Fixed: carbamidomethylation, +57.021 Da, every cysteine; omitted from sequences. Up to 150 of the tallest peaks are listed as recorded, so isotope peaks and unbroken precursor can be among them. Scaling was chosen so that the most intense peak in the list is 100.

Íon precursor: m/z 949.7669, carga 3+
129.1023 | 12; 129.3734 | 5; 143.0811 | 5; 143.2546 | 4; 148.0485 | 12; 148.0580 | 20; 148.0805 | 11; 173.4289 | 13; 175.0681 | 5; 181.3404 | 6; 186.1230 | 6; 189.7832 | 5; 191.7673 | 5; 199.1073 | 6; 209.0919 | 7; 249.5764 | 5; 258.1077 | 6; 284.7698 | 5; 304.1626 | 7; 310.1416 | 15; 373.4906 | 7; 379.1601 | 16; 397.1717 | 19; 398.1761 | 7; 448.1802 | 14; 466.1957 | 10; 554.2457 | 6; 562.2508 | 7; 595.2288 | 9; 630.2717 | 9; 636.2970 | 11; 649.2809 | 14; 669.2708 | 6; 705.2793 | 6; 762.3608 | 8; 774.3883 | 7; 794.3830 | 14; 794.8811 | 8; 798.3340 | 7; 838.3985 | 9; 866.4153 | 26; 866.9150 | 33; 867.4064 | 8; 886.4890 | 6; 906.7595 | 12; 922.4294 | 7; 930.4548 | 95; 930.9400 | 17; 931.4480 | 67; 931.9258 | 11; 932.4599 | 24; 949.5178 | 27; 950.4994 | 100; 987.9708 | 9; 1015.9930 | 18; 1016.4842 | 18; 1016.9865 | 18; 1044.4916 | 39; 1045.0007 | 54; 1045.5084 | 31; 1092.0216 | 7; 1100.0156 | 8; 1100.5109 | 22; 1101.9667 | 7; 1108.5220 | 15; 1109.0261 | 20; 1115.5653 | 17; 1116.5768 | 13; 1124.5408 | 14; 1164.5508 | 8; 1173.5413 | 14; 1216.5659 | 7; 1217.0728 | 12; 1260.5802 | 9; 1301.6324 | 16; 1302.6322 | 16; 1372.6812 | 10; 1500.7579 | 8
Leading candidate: EPTSSEQGGLEGSGSAAGEGKPALSEEER picked at isotope +1
Probability correct: 0.80
Close rivals: EPTSSEQ(+0.98)GGLEGSGSAAGEGKPALSEEER - 0.10
Protein match: UBX domain-containing protein 1 (UBXN1, Q04323) | Taxon: Homo sapiens
Peak labels under the best match: 143.0811 int(AA), 186.1230 int(GK), 199.1073 a2, 209.0919 b2-H2O, 258.1077 int(EQ), 304.1626 y2, 310.1416 b3-H2O, 397.1717 b4-H2O, 398.1761 b4-H2O isotope, 562.2508 y4, 630.2717 int(PTSSEQ), 649.2809 y5, 762.3608 y6, 794.3830 y16^2, 794.8811 y16^2 isotope, 798.3340 b8-H2O, 866.4153 y18^2, 866.9150 y18^2 isotope, 922.4294 y19-NH3^2, 930.4548 y8, 930.9400 y19^2, 931.4480 y19^2 isotope, 1015.9930 y21^2, 1044.4916 y22^2, 1045.0007 y22^2 isotope, 1045.5084 y22^2 2nd isotope, 1100.0156 y23-NH3^2, 1100.5109 y23-NH3^2 isotope, 1108.5220 y23^2, 1109.0261 y23^2 isotope, 1115.5653 y10, 1116.5768 y10 isotope, 1164.5508 y24-NH3^2, 1216.5659 y25^2, 1217.0728 y25^2 isotope, 1301.6324 y12, 1302.6322 y12 isotope, 1372.6812 y13

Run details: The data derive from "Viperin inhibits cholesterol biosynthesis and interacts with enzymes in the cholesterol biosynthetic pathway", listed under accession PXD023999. Origin (species): Homo sapiens. The sample: strain: HEK293T; material: cells; genotype: 3x-FLAG-viperin overexpression; treatment: anti-FLAG pull-down; extract: anti-FLAG immunoprecipitation. The proteins had been digested by trypsin. Fragmentation was carried out by HCD, with Orbitrap Fusion as the instrument.